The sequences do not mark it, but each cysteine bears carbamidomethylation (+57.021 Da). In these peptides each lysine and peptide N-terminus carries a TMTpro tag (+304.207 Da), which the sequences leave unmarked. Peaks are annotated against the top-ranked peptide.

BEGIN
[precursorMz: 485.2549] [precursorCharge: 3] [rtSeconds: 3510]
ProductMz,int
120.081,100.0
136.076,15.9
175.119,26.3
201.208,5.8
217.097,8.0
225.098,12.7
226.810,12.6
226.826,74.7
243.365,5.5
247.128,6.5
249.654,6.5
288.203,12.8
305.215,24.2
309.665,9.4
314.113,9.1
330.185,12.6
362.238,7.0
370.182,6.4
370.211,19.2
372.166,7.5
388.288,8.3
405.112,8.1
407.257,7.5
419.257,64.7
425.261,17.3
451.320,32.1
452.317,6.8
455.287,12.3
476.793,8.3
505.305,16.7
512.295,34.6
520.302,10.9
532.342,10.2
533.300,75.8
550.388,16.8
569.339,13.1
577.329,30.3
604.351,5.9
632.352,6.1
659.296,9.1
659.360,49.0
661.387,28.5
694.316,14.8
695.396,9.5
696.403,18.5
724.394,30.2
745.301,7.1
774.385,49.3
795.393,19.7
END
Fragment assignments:
Imm-F	120.081
b2	533.300
b1	419.257
y6	774.385
y5	659.360
y4	512.295
y1	175.119
cleaved tag	305.215
b4	795.393
y3	425.261
a2	505.305
y2	288.203
int(SH)	225.098
y5++	330.185
int(FSH)	372.166
Potential peptides:
1. NNFDFSHLR (high, 99%)
Monoisotopic mass: 1452.7435 Da
Precursor mass error: -0.4 ppm
Intensity explained: 52%
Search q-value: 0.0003
Protein match: Uncharacterized protein (Bd3757, Q6MH08)
Position in protein: 56-64
Precursor neutral mass: 1452.743 Da
Stretches of unproven order: none

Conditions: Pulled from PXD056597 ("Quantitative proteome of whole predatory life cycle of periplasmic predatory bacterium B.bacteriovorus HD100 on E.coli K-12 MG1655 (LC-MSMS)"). The sample was taken from Bdellovibrio bacteriovorus HD100. Recorded for this sample: strain: HD100 and K-12 MG1655; material: cell pellet; genotype: wild type; medium: Ca/HEPES buffer. Digest: trypsin. Instrument used: Orbitrap Fusion Lumos.